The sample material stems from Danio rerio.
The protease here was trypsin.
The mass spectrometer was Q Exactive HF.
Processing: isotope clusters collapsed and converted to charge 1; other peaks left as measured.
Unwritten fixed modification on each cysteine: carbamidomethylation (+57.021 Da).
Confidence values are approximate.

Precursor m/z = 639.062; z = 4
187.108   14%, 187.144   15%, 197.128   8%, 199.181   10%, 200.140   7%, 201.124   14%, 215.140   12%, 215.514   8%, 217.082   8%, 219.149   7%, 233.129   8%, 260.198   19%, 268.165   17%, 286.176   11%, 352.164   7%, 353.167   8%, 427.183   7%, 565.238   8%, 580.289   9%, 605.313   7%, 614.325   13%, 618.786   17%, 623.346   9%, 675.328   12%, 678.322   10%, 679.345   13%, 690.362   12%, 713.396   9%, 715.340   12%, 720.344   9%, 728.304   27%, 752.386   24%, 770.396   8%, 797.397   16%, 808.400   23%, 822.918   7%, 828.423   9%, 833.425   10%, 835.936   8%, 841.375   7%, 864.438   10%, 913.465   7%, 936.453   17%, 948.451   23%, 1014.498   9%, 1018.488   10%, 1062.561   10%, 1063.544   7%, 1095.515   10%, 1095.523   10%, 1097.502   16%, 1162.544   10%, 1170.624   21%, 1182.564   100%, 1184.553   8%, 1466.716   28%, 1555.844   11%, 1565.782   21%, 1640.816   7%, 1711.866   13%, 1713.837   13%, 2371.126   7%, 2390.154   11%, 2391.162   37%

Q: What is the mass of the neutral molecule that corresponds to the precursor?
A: 2552.219 Da. Working: subtract the proton mass 1.00728 from the m/z, then multiply by 4.

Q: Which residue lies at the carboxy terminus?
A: Lysine, written K.

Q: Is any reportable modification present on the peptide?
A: Modifications to report: none.

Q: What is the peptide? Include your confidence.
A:
1. YPDSHQLFVGNLPHDIDESELK [secure, 99%]

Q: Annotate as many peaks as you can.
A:
| m/z | ion |
|---|---|
| 1182.564 | y10 |
| 1466.716 | y13 |
| 728.304 | b6 |
| 948.451 | y8 |
| 1565.782 | y14 |
| 260.198 | y2 |
| 797.397 | y21^3 |
| 2390.154 | y21 |
| 678.322 | PDSHQL internal |
| 833.425 | y7 |
| 720.344 | y6 |
| 233.129 | a2 |
| 565.238 | PDSHQ internal |
| 605.313 | y5 |
| 352.164 | y6-NH3^2 |
| 841.375 | b7 |
| 913.465 | y16^2 |

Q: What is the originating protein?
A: Ras GTPase-activating protein-binding protein 2 isoform X1 (g3bp2a, A0AC58J3I1), residues 349 to 370.

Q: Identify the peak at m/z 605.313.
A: m/z 605.313 is y5: the last 5 residues (ESELK), charge 1+.